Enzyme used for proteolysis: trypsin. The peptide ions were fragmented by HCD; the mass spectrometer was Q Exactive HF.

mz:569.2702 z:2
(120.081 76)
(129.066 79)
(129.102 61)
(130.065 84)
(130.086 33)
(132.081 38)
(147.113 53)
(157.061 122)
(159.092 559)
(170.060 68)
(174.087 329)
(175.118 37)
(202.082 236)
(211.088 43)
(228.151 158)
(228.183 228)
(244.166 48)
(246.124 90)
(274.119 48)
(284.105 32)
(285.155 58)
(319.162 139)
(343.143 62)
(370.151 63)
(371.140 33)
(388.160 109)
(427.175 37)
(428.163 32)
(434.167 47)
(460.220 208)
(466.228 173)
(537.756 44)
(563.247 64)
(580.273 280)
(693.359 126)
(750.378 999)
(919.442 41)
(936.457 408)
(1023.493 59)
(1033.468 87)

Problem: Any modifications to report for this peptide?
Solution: Modifications to report: none.

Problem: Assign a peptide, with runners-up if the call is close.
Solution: NSWGINFGDK
Match confidence: 0.99

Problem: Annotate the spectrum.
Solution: 120.081: imm(F), 129.102: y1-H2O+, 130.086: y1-NH3+, 147.113: y1+, 159.092: imm(W), 174.087: a2+, 202.082: b2+, 246.124: internal SW-CO, 274.119: internal SW, 285.155: internal GIN, 319.162: y3+, 370.151: b3-H2O+, 388.160: b3+, 427.175: b4-H2O+, 434.167: internal NFGD, 460.220: y8-NH3++, 466.228: y4+, 563.247: y5-NH3+, 580.273: y5+, 693.359: y6+, 750.378: y7+, 936.457: y8+, 1023.493: y9+

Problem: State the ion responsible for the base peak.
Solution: Assignment for m/z 750.378: y7+, i.e. the last 7 residues (GINFGDK), charge 1+.

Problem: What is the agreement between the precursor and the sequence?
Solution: The expected m/z is 569.2698, making the error +0.7 ppm.